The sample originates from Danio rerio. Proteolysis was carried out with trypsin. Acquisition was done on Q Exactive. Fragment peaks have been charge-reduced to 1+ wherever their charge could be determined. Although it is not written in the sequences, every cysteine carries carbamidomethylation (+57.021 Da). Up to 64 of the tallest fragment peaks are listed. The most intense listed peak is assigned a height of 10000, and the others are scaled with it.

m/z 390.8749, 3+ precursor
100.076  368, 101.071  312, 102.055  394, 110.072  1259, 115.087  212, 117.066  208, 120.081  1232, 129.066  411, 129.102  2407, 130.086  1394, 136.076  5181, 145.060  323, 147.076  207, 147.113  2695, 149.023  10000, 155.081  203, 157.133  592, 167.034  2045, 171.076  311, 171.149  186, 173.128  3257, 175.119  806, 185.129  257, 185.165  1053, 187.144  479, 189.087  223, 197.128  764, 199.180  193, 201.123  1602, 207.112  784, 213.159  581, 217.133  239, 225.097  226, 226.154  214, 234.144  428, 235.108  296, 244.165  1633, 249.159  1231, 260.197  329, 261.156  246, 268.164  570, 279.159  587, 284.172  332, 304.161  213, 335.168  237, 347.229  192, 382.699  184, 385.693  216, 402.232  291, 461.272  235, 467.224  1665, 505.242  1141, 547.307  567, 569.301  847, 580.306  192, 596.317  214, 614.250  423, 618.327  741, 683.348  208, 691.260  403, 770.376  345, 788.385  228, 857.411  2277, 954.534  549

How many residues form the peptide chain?
Its length is 12 residues.

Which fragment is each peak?
y1 147.113, y2 244.165, y4 402.232, y6 596.317, y7 683.348, y8 770.376, y8^2 385.693, y9 857.411, b2 201.123, y1-H2O 129.102, y1-NH3 130.086, y2-H2O 226.154, a2 173.128, Imm-H 110.072

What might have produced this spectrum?
ISISSSGHSAPK [99%]

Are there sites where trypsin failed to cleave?
It has none.

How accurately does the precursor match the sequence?
The deviation from the calculated m/z of 390.8753 is -1.0 ppm.

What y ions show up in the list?
y1, y2, y4, y6, y7, y8 and y9.